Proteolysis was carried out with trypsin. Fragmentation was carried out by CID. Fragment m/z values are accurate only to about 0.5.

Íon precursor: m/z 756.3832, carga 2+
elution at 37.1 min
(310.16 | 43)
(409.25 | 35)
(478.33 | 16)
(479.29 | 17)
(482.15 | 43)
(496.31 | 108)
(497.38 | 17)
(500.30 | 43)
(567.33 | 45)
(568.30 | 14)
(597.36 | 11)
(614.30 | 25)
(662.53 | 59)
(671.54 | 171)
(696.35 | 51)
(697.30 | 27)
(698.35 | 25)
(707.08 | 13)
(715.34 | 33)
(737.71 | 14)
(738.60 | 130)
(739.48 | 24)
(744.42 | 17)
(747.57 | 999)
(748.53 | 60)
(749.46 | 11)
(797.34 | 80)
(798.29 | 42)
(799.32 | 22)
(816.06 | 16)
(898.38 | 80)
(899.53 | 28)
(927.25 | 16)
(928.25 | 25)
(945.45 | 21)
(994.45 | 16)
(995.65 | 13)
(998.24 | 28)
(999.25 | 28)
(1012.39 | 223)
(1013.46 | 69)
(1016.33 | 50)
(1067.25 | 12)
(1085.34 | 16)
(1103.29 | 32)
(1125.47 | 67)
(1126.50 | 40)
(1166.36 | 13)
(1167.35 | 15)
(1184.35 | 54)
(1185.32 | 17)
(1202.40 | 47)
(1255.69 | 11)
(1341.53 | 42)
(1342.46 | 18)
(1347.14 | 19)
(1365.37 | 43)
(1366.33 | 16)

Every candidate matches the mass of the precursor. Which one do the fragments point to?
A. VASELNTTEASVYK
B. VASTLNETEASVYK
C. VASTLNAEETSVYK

(A)

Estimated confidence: 99%
Ion assignments:
  310.16 y2 +YK
  409.25 y3 +V
  496.31 y4 +S
  567.33 y5 +A
  696.35 y6 +E
  797.34 y7 +T
  898.38 y8 +T
  1012.39 y9 +N
  1125.47 y10 +L
  1341.53 y12 +SE
  671.54 y12++
  500.30 b5
  614.30 b6 +N
  715.34 b7 +T
  945.45 b9 +TE
  1016.33 b10 +A
  1103.29 b11 +S
  1202.40 b12 +V
  482.15 b5-H2O
  928.25 b9-NH3
  747.57 p-H2O++
  497.38 y4 13C
  568.30 y5 13C
  899.53 y8 13C
  1013.46 y9 13C
  1126.50 y10 13C
  1342.46 y12 13C